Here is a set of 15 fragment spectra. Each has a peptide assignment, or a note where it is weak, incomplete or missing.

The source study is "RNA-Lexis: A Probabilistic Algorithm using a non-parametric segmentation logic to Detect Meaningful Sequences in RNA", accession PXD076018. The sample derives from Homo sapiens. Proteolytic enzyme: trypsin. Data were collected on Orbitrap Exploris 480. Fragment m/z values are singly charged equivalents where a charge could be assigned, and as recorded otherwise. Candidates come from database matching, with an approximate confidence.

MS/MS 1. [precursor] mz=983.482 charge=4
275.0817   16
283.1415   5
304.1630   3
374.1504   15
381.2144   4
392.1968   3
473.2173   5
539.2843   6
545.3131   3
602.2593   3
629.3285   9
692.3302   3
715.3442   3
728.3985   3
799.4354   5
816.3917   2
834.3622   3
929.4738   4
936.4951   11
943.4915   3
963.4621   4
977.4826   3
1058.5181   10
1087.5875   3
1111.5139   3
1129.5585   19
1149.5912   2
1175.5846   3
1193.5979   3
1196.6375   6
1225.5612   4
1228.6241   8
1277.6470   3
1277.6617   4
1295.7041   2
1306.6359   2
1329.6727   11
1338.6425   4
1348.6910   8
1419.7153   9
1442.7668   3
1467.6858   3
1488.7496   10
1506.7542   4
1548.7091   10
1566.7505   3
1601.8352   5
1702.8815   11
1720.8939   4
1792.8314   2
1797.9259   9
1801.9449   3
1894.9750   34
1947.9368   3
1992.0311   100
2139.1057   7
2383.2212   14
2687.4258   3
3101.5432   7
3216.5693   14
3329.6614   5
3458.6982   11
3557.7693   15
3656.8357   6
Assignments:
304.1630  y2
629.3285  y5
728.3985  y6
799.4354  y7
936.4951  y8
1196.6375  y10
1295.7041  y11
1442.7668  y12
1797.9259  y15
1894.9750  y16
1992.0311  y17
2139.1057  y18
2383.2212  y20
3101.5432  y26
3216.5693  y27
3329.6614  y28
3458.6982  y29
3557.7693  y30
3656.8357  y31
275.0817  b2
374.1504  b3
473.2173  b4
602.2593  b5
715.3442  b6
1548.7091  b13
1792.8314  b15
1566.7505  b26++
392.1968  int(PFF)
Best candidate: NC[Carbamidomethyl]VVELN[Deamidated]FGQKEEPFFPPPEEFVFIHAVPVEER (95%)
Order not shown by the fragments: N1-C2, F8-E13, P14-F15, P19-E21, F24-I25, P29-E31, E32-R33

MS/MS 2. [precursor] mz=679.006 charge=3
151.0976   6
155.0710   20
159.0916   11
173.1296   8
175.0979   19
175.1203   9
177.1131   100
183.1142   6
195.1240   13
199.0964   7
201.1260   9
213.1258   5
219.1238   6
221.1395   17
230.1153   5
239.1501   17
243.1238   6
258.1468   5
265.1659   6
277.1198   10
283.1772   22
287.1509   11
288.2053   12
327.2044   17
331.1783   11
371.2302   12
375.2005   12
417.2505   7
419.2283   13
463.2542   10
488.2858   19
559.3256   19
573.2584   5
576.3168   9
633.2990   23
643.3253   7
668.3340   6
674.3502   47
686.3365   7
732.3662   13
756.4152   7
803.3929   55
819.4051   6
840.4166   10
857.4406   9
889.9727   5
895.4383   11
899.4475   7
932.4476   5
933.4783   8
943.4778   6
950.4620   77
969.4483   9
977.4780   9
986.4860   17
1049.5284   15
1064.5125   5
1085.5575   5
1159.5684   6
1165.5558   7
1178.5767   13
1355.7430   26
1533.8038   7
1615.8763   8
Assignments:
175.1203  y1
288.2053  y2
417.2505  y3
488.2858  y4
559.3256  y5
674.3502  y6
803.3929  y7
950.4620  y8
1049.5284  y9
1178.5767  y10
201.1260  b2
573.2584  b5
686.3365  b6
857.4406  b7
986.4860  b8
1085.5575  b9
932.4476  y8-H2O
183.1142  b2-H2O
668.3340  b6-H2O
840.4166  b7-NH3
969.4483  b8-NH3
173.1296  a2
230.1153  int(TQ)
277.1198  int(FE)
Best candidate: VTQDELK[Carbamyl]EVFEDAAEIR (90%)
Order not shown by the fragments: V1-T2, Q3-E5

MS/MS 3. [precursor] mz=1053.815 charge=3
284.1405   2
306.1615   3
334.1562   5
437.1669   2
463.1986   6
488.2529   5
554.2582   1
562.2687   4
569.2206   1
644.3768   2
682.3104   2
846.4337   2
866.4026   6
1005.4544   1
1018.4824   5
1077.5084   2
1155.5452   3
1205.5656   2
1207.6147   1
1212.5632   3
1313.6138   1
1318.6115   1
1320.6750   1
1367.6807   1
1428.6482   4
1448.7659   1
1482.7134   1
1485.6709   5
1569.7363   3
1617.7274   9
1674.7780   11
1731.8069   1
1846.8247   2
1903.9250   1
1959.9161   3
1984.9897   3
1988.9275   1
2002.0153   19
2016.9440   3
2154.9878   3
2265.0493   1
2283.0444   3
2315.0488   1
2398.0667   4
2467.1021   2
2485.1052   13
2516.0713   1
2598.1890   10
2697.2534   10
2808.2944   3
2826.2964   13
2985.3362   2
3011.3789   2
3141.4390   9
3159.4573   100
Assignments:
644.3768  y5
846.4337  y7
1018.4824  y9
1212.5632  y10
1731.8069  y15
866.4026  y15++
1846.8247  y16
1959.9161  y17
2016.9440  y18
1077.5084  y19++
2283.0444  y20
2398.0667  y21
2485.1052  y22
2598.1890  y23
2697.2534  y24
2826.2964  y25
334.1562  b2
463.1986  b3
562.2687  b4
1313.6138  b11
1428.6482  b12
2516.0713  b22
2985.3362  b26
1617.7274  y14-NH3
2265.0493  y20-H2O
2467.1021  y22-H2O
2808.2944  y25-H2O
306.1615  a2
3159.4573  parent
Best candidate: FWEVISDEHGIDPTGTYH[Carbamidomethyl]GDSDLQLDR (20%); FWEVISDEHGID[Carbamidomethyl]PTGTYHGDSDLQLDR (5%); something unlisted (75%)
Too few site-determining ions to place the modification firmly.

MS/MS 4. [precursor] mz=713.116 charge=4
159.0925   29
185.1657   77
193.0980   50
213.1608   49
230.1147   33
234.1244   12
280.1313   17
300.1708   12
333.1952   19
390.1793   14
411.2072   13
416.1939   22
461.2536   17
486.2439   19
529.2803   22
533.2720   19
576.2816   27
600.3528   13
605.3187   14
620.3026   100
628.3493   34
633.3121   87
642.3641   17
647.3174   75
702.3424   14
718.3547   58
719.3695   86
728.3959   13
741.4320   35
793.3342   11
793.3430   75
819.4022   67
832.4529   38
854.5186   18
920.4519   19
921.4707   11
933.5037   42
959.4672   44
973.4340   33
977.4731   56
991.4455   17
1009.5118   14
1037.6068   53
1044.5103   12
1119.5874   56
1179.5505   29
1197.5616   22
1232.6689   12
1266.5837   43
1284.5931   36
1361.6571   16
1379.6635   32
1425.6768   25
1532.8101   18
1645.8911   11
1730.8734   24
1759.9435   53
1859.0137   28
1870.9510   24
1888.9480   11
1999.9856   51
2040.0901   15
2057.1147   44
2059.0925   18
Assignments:
533.2720  y4
620.3026  y5
719.3695  y6
832.4529  y7
933.5037  y8
1119.5874  y9
1232.6689  y10
1532.8101  y12
1645.8911  y13
1759.9435  y14
1859.0137  y15
2057.1147  y17
486.2439  b4
633.3121  b5
793.3430  b6
991.4455  b8
1730.8734  b14
1009.5118  b16++
702.3424  y6-NH3
2040.0901  y17-NH3
973.4340  b8-H2O
1999.9856  b16-H2O
605.3187  a5
185.1657  int(LV-CO)
213.1608  int(LV)
230.1147  int(QT)
300.1708  int(LW)
159.0925  immonium W
Best candidate: RNQSFC[Carbamidomethyl]PTVNLDK[Carbamidomethyl]LWTLVSEQTR (60%); RNQSFC[Carbamidomethyl]PTVNLD[Carbamidomethyl]KLWTLVSEQTR (10%); something unlisted (30%)
Too few site-determining ions to place the modification firmly.

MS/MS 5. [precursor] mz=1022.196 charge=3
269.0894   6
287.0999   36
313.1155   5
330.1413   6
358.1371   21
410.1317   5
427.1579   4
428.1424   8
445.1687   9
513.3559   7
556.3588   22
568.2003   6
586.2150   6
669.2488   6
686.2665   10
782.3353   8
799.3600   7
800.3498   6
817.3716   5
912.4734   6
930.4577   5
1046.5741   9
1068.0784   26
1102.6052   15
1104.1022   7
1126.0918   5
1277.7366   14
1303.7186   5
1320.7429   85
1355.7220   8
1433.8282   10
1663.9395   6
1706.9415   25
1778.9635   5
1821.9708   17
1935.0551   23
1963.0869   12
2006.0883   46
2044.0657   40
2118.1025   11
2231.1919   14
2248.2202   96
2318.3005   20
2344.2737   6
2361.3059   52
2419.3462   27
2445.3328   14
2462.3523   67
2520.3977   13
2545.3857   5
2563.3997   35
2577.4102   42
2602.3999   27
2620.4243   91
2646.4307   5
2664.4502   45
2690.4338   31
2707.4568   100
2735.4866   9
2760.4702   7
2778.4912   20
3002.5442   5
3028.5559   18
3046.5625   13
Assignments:
556.3588  y4
1320.7429  y11
1433.8282  y12
1706.9415  y14
1821.9708  y15
1935.0551  y16
2006.0883  y17
1068.0784  y18++
2248.2202  y19
2361.3059  y20
2462.3523  y21
2563.3997  y22
2620.4243  y23
2707.4568  y24
2778.4912  y25
287.0999  b3
358.1371  b4
445.1687  b5
817.3716  b9
930.4577  b10
1303.7186  y11-NH3
2118.1025  y18-NH3
2231.1919  y19-NH3
2344.2737  y20-NH3
2445.3328  y21-NH3
2545.3857  y22-H2O
2602.3999  y23-H2O
2690.4338  y24-NH3
2760.4702  y25-H2O
269.0894  b3-H2O
427.1579  b5-H2O
428.1424  b5-NH3
586.2150  b7-NH3
799.3600  b9-H2O
800.3498  b9-NH3
330.1413  a4
Best candidate: DGNASGTTLLEALDC[Carbamidomethyl]ILPPTRPTDK[Carbamyl]PLR (50%); something unlisted (50%)

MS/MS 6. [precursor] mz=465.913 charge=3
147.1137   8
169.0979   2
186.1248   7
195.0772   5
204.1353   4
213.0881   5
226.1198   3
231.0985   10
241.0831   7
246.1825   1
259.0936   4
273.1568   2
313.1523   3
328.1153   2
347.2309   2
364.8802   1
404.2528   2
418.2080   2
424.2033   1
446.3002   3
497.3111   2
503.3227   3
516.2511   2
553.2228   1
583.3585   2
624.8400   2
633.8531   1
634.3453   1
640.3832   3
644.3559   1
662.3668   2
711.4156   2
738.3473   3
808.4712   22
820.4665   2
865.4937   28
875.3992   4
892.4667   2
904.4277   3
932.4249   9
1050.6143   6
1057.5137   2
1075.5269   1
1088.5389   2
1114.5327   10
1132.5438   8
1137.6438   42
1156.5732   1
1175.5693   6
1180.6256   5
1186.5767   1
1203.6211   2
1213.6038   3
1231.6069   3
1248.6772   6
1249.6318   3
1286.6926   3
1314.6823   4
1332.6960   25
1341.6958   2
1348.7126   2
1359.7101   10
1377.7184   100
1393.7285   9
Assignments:
147.1137  y1
246.1825  y2
347.2309  y3
446.3002  y4
640.3832  y5
711.4156  y6
865.4937  y8
1050.6143  y10
1137.6438  y11
633.8531  y12++
259.0936  b2
1249.6318  b12
1248.6772  y12-H2O
624.8400  y12-H2O++
241.0831  b2-H2O
328.1153  b3-H2O
738.3473  b8-H2O
932.4249  b9-H2O
516.2511  b10-H2O++
1132.5438  b11-H2O
1231.6069  b12-H2O
231.0985  a2
226.1198  int(PGA)
273.1568  int(SGK)
Best candidate: EESGKPGAH[Carbamidomethyl]VTVK (60%); EESGK[Carbamidomethyl]PGAHVTVK (10%); something unlisted (30%)
Too few site-determining ions to place the modification firmly.

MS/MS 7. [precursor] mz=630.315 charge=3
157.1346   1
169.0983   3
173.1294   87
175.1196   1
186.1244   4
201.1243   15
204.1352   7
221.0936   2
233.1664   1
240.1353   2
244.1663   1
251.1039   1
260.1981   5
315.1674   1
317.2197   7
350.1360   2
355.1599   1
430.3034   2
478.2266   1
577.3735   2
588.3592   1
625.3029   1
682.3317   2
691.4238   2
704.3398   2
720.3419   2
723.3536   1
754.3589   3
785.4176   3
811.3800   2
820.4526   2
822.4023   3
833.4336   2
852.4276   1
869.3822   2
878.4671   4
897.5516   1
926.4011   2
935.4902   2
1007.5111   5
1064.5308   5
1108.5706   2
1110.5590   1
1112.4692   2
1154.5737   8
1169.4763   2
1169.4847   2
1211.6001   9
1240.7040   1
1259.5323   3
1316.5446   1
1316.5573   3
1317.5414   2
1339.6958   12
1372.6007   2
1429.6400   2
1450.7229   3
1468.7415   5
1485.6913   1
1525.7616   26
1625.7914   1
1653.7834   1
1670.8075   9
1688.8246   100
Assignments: no ion series assigned
Best candidate: no reliable match

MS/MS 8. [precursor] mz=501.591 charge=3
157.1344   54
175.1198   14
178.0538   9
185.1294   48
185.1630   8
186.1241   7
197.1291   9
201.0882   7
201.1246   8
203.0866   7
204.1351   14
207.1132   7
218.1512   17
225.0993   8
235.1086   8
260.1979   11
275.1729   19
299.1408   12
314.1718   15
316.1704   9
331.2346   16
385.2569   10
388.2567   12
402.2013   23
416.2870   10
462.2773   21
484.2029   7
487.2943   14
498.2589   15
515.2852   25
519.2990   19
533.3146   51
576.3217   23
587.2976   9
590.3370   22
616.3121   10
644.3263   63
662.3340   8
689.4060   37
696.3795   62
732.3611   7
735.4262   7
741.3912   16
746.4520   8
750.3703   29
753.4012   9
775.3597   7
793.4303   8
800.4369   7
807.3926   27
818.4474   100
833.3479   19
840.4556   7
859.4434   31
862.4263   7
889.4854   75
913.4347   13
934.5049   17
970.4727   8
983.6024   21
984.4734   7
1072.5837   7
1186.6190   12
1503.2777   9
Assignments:
218.1512  y2
331.2346  y3
462.2773  y4
533.3146  y5
696.3795  y6
859.4434  y7
186.1241  b1
402.2013  b3
515.2852  b4
644.3263  b5
807.3926  b6
201.1246  y2-NH3
970.4727  y8-H2O
498.2589  b4-NH3
316.1704  int(AML)
Best candidate: [Carbamidomethyl]-KSEIEYYAMLAK (40%); K[Carbamidomethyl]SEIEYYAMLAK (35%); something unlisted (25%)
Too few site-determining ions to place the modification firmly.

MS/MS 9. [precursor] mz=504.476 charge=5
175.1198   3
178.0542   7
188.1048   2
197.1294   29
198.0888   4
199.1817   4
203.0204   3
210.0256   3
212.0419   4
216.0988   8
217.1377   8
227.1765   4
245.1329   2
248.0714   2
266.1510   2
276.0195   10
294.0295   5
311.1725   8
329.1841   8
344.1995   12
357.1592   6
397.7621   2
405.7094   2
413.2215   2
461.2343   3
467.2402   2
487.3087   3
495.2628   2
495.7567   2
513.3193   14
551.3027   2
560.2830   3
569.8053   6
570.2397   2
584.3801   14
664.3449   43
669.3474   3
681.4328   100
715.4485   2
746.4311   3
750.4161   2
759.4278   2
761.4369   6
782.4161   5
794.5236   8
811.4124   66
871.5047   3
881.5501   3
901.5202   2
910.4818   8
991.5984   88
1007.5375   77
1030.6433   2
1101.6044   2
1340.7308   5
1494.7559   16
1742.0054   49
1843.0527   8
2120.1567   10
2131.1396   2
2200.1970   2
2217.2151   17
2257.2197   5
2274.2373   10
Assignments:
175.1198  y1
513.3193  y4
1030.6433  y8
1742.0054  y14
871.5047  y14++
1843.0527  y15
2120.1567  y17
2217.2151  y18
2274.2373  y19
245.1329  b2
2200.1970  y18-NH3
2257.2197  y19-NH3
217.1377  a2
Best candidate: IMGPNYTPGK[Carbamidomethyl]KEDLYLKPIQR (15%); IMGPNYTPGKK[Carbamidomethyl]EDLYLKPIQR (15%); something unlisted (70%)
Too few site-determining ions to place the modification firmly.

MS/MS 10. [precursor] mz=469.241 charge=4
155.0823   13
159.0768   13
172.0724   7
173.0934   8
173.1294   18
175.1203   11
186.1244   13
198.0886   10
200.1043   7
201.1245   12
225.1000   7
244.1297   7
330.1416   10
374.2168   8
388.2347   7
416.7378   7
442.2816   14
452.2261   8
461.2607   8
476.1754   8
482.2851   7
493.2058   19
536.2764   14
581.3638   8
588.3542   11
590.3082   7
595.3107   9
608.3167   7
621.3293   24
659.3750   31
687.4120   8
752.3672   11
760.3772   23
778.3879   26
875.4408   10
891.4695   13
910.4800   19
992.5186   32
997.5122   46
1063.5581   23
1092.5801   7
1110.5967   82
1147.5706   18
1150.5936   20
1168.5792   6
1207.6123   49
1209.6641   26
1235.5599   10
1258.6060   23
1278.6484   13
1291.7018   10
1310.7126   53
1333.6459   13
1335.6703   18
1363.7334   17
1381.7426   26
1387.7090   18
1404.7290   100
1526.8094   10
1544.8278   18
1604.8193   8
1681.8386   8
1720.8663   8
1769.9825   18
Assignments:
659.3750  y5
910.4800  y7
997.5122  y8
1110.5967  y9
1209.6641  y10
1310.7126  y11
1381.7426  y12
461.2607  y12+++
1544.8278  y13
159.0768  b2
330.1416  b4
493.2058  b5
1092.5801  y9-H2O
1363.7334  y12-H2O
1526.8094  y13-H2O
198.0886  b3-H2O
476.1754  b5-NH3
452.2261  int(ISHN)
Best candidate: ASGNYATVISHNPETK[Carbamidomethyl]K (45%); ASGNYATVISHNPE[Carbamidomethyl]TKK (15%); ASGNYATVISHNPETKK[Carbamidomethyl] (10%); something unlisted (30%)
Too few site-determining ions to place the modification firmly.

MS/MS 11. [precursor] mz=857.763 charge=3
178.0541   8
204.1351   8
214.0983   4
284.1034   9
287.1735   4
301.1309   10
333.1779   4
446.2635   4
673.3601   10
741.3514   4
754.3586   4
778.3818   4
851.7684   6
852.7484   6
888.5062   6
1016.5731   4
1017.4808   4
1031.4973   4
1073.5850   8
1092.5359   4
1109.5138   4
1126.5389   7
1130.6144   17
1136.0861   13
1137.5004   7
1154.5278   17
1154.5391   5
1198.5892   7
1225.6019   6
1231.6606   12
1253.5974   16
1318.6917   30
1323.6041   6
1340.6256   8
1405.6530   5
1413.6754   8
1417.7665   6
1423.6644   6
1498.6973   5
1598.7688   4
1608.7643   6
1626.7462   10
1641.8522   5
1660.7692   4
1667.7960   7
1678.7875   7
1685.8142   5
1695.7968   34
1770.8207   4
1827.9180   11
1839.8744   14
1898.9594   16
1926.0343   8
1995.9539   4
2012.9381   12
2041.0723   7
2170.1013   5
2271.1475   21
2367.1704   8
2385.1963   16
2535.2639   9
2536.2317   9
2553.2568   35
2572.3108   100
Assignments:
204.1351  y2
333.1779  y3
446.2635  y4
888.5062  y8
1016.5731  y10
1073.5850  y11
1130.6144  y12
1231.6606  y13
1318.6917  y14
1417.7665  y15
1641.8522  y17
1926.0343  y19
2041.0723  y20
2170.1013  y21
2271.1475  y22
1136.0861  y22++
2385.1963  y23
301.1309  b2
1154.5278  b9
1253.5974  b10
1340.6256  b11
1498.6973  b13
1770.8207  b17
2012.9381  b19
2367.1704  y23-H2O
284.1034  b2-NH3
1137.5004  b9-NH3
1323.6041  b11-NH3
1423.6644  b12-H2O
1126.5389  a9
1225.6019  a10
851.7684  parent-H2O+++
Best candidate: WNTEDK[Carbamidomethyl]VSHVSTGGGASLELLEGK (60%); WNTE[Carbamidomethyl]DKVSHVSTGGGASLELLEGK (5%); WNTED[Carbamidomethyl]KVSHVSTGGGASLELLEGK (5%); something unlisted (30%)
Too few site-determining ions to place the modification firmly.

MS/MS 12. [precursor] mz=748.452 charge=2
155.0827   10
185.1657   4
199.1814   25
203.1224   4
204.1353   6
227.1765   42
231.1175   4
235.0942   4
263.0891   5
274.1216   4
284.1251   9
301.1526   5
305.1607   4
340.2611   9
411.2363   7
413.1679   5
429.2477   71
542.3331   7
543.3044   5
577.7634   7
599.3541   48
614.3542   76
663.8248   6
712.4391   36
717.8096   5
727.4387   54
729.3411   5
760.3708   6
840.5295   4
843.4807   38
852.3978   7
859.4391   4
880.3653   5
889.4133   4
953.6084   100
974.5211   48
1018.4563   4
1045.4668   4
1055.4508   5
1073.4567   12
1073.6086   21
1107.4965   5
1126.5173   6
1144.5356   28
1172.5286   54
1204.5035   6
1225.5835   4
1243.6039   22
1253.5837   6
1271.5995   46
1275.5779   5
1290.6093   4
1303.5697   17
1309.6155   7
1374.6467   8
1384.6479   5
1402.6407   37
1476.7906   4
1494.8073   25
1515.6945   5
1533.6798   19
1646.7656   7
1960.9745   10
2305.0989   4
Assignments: no ion series assigned
Best candidate: unidentified

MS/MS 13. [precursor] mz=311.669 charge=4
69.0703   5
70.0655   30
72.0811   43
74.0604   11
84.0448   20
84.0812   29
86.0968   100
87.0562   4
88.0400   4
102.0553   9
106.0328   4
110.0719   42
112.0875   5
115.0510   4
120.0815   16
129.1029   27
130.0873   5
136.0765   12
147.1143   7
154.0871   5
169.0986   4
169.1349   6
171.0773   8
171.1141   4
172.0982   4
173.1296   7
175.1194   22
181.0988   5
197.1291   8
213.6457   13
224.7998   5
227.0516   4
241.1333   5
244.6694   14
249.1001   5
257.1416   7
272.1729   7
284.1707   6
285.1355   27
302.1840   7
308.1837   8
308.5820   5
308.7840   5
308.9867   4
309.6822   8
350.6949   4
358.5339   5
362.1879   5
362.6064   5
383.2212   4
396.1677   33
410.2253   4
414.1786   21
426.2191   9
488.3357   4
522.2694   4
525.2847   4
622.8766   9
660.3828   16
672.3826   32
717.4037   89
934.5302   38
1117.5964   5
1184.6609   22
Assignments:
175.1194  y1
488.3357  y3
244.6694  y3++
302.1840  y4++
660.3828  y5
717.4037  y6
285.1355  b2
414.1786  b3
350.6949  y6-NH3++
396.1677  b3-H2O
257.1416  a2
87.0562  int(GG-CO)
115.0510  int(GG)
171.1141  int(LG)
84.0448  immonium E-H2O
84.0812  immonium K-NH3
86.0968  immonium L/I
88.0400  immonium D
102.0553  immonium E
110.0719  immonium H
112.0875  immonium R-NH3
120.0815  immonium F
Best candidate: HFELGGDK[Carbamidomethyl]KR (40%); HFELGGDKK[Carbamidomethyl]R (35%); something unlisted (25%)
Too few site-determining ions to place the modification firmly.

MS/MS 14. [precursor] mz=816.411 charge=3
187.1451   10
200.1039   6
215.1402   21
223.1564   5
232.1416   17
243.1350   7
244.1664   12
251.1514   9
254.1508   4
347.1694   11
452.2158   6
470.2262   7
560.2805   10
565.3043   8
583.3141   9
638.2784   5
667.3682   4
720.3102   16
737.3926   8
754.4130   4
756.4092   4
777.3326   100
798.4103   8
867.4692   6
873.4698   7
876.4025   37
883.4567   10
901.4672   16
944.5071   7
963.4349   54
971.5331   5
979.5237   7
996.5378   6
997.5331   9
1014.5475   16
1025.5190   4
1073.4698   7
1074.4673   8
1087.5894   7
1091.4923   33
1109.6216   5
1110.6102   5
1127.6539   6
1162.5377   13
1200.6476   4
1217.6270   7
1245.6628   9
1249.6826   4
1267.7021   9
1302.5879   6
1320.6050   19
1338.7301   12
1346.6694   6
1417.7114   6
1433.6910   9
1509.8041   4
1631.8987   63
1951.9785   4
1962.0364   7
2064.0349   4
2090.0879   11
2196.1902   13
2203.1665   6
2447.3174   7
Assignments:
232.1416  y2
347.1694  y3
560.2805  y5
720.3102  y6
777.3326  y7
876.4025  y8
963.4349  y9
1091.4923  y10
1162.5377  y11
1320.6050  y13
1433.6910  y14
243.1350  b2
901.4672  b8
1014.5475  b9
1074.4673  y10-NH3
1302.5879  y13-H2O
470.2262  b5-H2O
583.3141  b6-H2O
754.4130  b7-H2O
883.4567  b8-H2O
996.5378  b9-H2O
997.5331  b9-NH3
1109.6216  b10-H2O
1110.6102  b10-NH3
1267.7021  b12-H2O
1338.7301  b13-H2O
215.1402  a2
873.4698  a8
200.1039  int(AQ)
Best candidate: ELSGTIK[Carbamyl]EILGTAQSVGC[Carbamidomethyl]NVDGR (90%)
Order not shown by the fragments: E1-L2, S3-E8, G11-T12, N19-V20, G22-R23

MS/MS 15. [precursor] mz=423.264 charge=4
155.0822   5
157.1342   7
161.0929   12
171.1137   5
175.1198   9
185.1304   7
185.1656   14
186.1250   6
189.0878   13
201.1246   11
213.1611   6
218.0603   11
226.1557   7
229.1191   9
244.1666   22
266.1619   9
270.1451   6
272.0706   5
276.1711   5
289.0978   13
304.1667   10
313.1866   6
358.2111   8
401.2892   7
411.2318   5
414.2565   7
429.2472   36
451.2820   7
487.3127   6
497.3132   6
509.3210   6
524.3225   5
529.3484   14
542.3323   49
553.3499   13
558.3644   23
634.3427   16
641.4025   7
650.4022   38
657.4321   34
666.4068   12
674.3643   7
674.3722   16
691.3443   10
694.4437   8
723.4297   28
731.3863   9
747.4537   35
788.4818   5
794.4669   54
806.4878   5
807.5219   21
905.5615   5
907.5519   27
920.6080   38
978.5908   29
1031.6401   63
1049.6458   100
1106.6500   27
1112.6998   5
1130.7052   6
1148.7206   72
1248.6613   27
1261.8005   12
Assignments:
244.1666  y2
509.3210  y4
694.4437  y5
807.5219  y6
920.6080  y7
1049.6458  y8
1148.7206  y9
1261.8005  y10
358.2111  b3
429.2472  b4
542.3323  b5
641.4025  b6
226.1557  y2-H2O
1031.6401  y8-H2O
1130.7052  y9-H2O
411.2318  b4-H2O
524.3225  b5-H2O
157.1342  int(AL-CO)
185.1304  int(AL)
185.1656  int(LV-CO)
201.1246  int(VE-CO)
213.1611  int(LV)
229.1191  int(VE)
266.1619  int(HK)
451.2820  int(K[Carbamidomethyl]HK)
Best candidate: KQTALVELLK[Carbamidomethyl]HKPK (70%); something unlisted (30%)